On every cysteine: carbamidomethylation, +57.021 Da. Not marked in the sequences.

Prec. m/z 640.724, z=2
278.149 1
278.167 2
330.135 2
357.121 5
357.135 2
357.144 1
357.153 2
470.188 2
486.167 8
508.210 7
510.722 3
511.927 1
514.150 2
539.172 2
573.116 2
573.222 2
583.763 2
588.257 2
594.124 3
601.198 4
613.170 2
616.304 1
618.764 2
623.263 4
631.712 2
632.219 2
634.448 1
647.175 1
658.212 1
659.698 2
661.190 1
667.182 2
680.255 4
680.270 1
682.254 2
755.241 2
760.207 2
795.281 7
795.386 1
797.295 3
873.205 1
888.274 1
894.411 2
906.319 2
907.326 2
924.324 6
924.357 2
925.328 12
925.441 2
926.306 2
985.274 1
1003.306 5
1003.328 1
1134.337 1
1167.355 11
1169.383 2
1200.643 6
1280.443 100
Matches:
1. IY(+79.97)EDGDDDMK: 0.99
Modified residues: phosphorylation on Y2
Chemical formula: C49H74N11O25PS
Explained intensity: 67%
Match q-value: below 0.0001
Protein's organism: Homo sapiens
Peaks accounted for: y2+ (278.149), b2+ (357.121), b3+ (486.167), y4+ (508.210), b4+ (601.198), precursor-H2O++ (631.712), precursor-NH3++ (632.219), b5+ (658.212), y6+ (680.255), b6-H2O+ (755.241), y7+ (795.281), b7+ (888.274), y8-H2O+ (906.319), y8+ (924.324), b8-H2O+ (985.274), b8+ (1003.306), b9+ (1134.337), y9+ (1167.355), precursor+ (1280.443)

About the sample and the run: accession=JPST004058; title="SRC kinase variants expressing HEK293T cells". The specimen is from Homo sapiens. Experimental condition: strain: HEK293T; material: cell lysate; extract: TiO2 phosphopeptide enrichment. The enzyme used for digestion was trypsin.